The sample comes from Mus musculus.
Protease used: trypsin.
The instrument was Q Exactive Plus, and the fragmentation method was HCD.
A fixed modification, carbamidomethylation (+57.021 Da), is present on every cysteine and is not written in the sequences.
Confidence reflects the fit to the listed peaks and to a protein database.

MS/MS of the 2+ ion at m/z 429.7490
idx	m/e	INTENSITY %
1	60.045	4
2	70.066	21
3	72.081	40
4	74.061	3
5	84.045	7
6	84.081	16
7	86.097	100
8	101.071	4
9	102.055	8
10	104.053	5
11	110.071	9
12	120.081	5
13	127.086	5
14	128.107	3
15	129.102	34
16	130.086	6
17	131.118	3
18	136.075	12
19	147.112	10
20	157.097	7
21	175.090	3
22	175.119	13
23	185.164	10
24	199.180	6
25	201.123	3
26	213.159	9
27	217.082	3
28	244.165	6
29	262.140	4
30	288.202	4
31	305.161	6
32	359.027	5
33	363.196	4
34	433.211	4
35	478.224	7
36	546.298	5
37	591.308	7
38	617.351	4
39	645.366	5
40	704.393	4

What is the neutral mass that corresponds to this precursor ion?
(m/z − 1.00728) × 2 = 857.483 Da.

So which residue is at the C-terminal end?
It is lysine (K).

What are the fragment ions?
imm(E-H2O) = 84.045; imm(K-NH3) = 84.081; imm(L/I) = 86.097; imm(Q) = 101.071; imm(E) = 102.055; y1-H2O = 129.102; y1-NH3 = 130.086; y1 = 147.112; y2 = 262.140; y5 = 617.351

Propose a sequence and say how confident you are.
1. IQELLDK: 90%

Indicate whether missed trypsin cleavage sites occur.
Zero missed sites.